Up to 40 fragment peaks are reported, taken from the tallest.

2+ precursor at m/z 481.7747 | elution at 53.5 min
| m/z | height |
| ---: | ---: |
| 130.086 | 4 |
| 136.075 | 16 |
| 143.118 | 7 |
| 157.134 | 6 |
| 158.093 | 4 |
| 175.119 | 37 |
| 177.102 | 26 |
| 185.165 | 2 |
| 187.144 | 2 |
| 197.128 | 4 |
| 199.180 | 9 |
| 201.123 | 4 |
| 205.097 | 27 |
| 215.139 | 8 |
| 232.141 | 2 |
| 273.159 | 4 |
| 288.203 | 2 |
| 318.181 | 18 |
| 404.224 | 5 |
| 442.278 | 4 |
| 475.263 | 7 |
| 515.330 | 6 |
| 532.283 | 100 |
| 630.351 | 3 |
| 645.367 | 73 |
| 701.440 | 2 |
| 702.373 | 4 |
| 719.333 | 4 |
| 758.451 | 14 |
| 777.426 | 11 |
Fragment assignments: 532.283 = y6; 645.367 = y7; 175.119 = y1; 205.097 = b2; 177.102 = a2; 318.181 = b3; 758.451 = y8; 475.263 = y5; 404.224 = y4; 158.093 = y1-NH3; 232.141 = y2
Peptide: GFIIGATAGR
Conf.: 99%
Runners-up: none in contention
Molecular formula: C43H71N13O12; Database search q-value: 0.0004; Stretches of unproven order: G1-F2, T7-A8

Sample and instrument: The sample: organism: Homo sapiens (ancient); material: dental calculus; extract: demineralized, SP3 protein extraction. For digestion, trypsin was used. Mass spectrometer: Q Exactive.